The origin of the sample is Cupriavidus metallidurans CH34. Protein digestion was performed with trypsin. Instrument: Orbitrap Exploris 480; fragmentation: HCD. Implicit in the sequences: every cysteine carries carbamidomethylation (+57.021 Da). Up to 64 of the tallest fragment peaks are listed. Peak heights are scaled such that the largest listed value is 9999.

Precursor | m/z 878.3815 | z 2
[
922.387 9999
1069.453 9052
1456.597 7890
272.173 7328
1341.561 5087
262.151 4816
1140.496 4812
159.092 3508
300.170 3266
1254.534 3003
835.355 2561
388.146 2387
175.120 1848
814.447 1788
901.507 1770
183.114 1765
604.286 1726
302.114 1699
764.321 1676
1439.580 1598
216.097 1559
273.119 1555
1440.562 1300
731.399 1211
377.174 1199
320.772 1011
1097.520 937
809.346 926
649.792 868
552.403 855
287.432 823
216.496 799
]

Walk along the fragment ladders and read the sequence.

The precursor's neutral mass is 1754.748 Da, given m/z 878.3815 and charge 2+.

y ladder from the C-terminus, baseline water + proton = 19.018:
y1 175.120: +156.102 = R
y2 272.173: +97.053 = P
y 604.286: +332.113 = a gap (residues unknown)
y 764.321: +160.035 = C(+57.02)
y 835.355: +71.034 = A
y 922.387: +87.032 = S
y 1069.453: +147.066 = F
y 1140.496: +71.043 = A
y 1254.534: +114.038 = N
y 1341.561: +87.027 = S
y 1456.597: +115.036 = D
Subtract the last y ion from the whole peptide (MH+): 299.16 = possibly L/I + W

Sequence with mass gaps: [299.16 Da]DSNAFSAC[332.113 Da]PR.

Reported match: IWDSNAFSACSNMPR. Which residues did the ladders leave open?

IW accounts for the 299.16 gap (calc. 299.163).
SNM accounts for the 332.113 gap (calc. 332.115).
Its calculated mass is 1754.750 Da, and the precursor gives 1754.748.

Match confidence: 99%
Fragment assignments: y1 175.120; y2 272.173; y5 604.286; y6 764.321; y7 835.355; y8 922.387; y9 1069.453; y10 1140.496; y11 1254.534; y12 1341.561; y13 1456.597; b2 300.170; y13-NH3 1439.580; internal SNA 273.119; internal WD 302.114; internal DSNA 388.146; Imm-W 159.092